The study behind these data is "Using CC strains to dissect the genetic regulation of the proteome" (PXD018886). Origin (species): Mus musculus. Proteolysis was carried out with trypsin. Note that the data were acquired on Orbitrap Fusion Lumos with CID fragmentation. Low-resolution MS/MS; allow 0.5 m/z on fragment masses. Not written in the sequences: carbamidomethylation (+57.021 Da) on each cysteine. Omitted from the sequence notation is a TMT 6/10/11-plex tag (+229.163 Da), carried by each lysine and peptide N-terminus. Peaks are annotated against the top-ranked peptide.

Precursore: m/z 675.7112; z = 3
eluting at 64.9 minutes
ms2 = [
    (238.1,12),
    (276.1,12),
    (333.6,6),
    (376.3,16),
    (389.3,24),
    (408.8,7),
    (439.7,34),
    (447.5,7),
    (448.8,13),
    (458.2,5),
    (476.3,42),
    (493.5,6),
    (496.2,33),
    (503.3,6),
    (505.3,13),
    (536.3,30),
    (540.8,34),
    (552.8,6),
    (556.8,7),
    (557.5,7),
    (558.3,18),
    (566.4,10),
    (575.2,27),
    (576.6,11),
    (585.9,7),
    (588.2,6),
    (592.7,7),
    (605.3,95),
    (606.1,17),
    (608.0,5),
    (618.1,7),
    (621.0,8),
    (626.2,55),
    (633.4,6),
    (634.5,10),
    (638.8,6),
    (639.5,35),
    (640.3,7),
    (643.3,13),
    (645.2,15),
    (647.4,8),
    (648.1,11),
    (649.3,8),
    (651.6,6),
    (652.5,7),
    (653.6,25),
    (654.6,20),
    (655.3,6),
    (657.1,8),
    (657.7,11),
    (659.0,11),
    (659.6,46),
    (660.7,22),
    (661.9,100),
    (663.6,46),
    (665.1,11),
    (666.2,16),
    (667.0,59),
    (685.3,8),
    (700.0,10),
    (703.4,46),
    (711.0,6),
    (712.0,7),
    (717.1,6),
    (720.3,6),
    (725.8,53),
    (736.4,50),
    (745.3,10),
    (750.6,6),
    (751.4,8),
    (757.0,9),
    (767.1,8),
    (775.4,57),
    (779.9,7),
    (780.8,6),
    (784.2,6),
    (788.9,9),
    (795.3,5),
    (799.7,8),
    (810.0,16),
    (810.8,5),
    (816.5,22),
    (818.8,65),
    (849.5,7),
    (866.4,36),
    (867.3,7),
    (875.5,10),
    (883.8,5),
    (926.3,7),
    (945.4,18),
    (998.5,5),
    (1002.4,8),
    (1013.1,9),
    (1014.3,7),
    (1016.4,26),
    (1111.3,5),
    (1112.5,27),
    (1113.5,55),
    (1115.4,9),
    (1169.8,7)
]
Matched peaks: 276.1 y2, 389.3 y3, 476.3 y4, 575.2 y5, 703.4 y6, 816.5 y7, 408.8 y7^2, 945.4 y8, 1016.4 y9, 745.3 y13^2, 795.3 b5, 448.8 b6^2, 505.3 b7^2, 540.8 b8^2, 605.3 b9^2, 661.9 b10^2, 725.8 b11^2, 775.4 b12^2, 818.8 b13^2, 875.5 b14^2, 458.2 y4-H2O, 558.3 y5-NH3, 998.5 y9-H2O, 810.0 b13-H2O^2
Top hit: AHVEETLAEIQVSLTR
Match probability: 99%
Molecular formula: C85[13C]4H150N23[15N]O29; Monoisotopic mass: 2024.1105 Da; Precursor mass error: +0.6 ppm; Share of listed intensity explained: 41%; Backbone bonds with an ion: 11 of 15